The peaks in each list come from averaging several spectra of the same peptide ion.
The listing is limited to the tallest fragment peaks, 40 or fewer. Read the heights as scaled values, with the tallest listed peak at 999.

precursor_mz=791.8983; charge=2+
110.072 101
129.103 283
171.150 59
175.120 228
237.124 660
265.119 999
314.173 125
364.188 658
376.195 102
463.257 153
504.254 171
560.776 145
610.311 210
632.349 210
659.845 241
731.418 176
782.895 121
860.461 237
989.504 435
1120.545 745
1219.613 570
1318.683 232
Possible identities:
1. TYVVMEEVKQSNR - confident, 99%
Chemical formula: C67H111N19O23S
Calculated mass: 1581.7821 Da
Source protein: Leucine-responsive regulatory protein (lrp, P0ACJ0)
Location: 146-158
Order not shown by the fragments: T1-Y2, S11-N12
Ions assigned: 175.120 (y1); 237.124 (a2); 265.119 (b2); 364.188 (b3); 376.195 (y3); 463.257 (b4); 504.254 (y4); 560.776 (y9^2+); 610.311 (y10^2+); 632.349 (y5); 659.845 (y11^2+); 731.418 (y6); 782.895 (prec-H2O^2+); 860.461 (y7); 989.504 (y8); 1120.545 (y9); 1219.613 (y10); 1318.683 (y11)

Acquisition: The sample originates from Escherichia coli. Spectra were acquired by HCD fragmentation.